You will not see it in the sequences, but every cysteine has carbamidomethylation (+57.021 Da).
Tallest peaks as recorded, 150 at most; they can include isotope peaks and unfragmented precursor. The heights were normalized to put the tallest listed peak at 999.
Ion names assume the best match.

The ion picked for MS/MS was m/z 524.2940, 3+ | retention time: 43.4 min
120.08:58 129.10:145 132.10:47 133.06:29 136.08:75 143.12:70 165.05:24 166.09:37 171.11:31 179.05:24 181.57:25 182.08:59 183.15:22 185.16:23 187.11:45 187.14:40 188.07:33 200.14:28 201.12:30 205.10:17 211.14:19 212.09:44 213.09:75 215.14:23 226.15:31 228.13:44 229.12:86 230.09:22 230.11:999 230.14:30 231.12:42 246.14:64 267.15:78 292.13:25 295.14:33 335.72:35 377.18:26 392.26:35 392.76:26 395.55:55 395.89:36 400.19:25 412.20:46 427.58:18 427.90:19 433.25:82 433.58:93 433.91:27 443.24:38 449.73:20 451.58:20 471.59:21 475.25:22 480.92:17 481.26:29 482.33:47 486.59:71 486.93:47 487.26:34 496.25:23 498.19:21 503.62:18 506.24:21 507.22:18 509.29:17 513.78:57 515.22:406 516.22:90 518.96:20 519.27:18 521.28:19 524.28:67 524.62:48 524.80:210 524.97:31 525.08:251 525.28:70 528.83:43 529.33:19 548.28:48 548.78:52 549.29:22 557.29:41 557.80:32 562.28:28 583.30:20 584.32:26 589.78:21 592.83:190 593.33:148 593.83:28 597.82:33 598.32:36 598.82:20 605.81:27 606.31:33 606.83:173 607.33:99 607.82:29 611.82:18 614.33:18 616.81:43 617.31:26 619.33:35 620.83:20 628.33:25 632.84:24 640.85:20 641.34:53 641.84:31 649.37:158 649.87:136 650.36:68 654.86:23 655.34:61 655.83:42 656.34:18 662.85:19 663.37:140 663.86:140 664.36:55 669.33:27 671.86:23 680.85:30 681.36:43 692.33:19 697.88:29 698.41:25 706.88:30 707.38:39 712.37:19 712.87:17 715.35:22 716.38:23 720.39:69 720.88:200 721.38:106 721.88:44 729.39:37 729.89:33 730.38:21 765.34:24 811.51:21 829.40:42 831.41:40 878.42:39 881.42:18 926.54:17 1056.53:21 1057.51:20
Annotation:
- b5, 515.22
- b11++, 606.83
- b12++ isotope, 663.86
- b12++, 663.37
- b11++ isotope, 607.33
- b5 isotope, 516.22
- y2-NH3, 229.12
- b13++, 720.39
- y2, 246.14
- b9++, 513.78
- b12++ 2nd isotope, 664.36
- b10-H2O++ isotope, 548.78
- b10-H2O++, 548.28
- y1, 132.10
- y2-H2O, 228.13
- y9++, 528.83
- b10++, 557.29
- b11-H2O++ isotope, 598.32
- b11-H2O++, 597.82
- b4, 400.19
- b12-NH3++, 654.86
- b10-H2O++ 2nd isotope, 549.29
- b5-NH3, 498.19
- b8++, 449.73
- b11-H2O++ 2nd isotope, 598.82
- y9++ isotope, 529.33
- b8-NH3, 881.42
Call: REGGDQRVKSVINL
Estimated confidence: secure, 99%
Mods: none
Formula: C65H115N23O22
Monoisotopic mass: 1569.8587 Da
Mass error: +0.9 ppm
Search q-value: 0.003
Observed mass: 1569.860 Da

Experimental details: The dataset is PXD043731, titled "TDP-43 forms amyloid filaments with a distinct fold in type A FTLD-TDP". Sample from Homo sapiens. Digestion of the proteins employed chymotrypsin. Fragmentation: HCD; instrument: Orbitrap Eclipse.